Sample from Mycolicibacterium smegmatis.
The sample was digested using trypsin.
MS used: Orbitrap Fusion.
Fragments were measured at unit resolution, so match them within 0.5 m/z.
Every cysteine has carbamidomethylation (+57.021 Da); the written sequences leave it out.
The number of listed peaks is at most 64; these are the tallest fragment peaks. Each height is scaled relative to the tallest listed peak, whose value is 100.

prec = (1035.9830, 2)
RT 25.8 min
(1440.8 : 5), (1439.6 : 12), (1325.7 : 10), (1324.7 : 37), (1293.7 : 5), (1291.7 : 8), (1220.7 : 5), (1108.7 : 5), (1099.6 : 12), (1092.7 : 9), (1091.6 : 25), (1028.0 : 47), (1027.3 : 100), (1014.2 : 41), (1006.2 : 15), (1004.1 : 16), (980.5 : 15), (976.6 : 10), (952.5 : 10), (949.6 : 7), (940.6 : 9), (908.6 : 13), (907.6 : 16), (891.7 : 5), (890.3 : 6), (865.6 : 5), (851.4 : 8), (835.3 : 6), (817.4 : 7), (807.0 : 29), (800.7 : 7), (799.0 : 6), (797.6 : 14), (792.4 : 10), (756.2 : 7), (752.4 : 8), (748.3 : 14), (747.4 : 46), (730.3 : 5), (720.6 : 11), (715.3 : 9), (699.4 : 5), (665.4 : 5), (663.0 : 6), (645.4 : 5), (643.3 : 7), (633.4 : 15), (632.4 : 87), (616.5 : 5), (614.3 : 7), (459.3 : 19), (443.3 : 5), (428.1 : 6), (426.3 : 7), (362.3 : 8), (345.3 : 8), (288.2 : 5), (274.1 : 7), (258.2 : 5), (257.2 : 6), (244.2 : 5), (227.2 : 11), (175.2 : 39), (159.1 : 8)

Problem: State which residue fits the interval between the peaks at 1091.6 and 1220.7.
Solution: The spacing of 129.1 matches glutamate (E), whose residue mass is 129.0.

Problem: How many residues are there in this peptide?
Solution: A total of 19 residues.

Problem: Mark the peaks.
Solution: 1027.3 -> prec-H2O^2, 632.4 -> y5, 747.4 -> y6, 175.2 -> y1, 1324.7 -> b13, 807.0 -> y15^2, 1091.6 -> y10, 459.3 -> b4, 633.4 -> y5+i, 980.5 -> b9, 748.3 -> y6+i, 1439.6 -> b14, 227.2 -> b2-NH3, 720.6 -> b14^2, 952.5 -> a9, 1325.7 -> b13+i, 715.3 -> y13^2, 1092.7 -> y10+i, 1291.7 -> y12, 752.4 -> a7, 159.1 -> imm W, 851.4 -> b8, 345.3 -> b3, 614.3 -> y5-H2O, 274.1 -> y2, 643.3 -> b6, 257.2 -> y2-NH3, 1108.7 -> b11, 443.3 -> y3-NH3, 1220.7 -> y11, 1440.8 -> b14+i, 244.2 -> b2, 730.3 -> y6-NH3

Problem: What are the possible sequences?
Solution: SRTNPSHAEGATDDATWVR (near certain, 99%)

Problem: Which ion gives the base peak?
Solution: The peak at m/z 1027.3 is prec-H2O^2: the whole peptide after loss of water.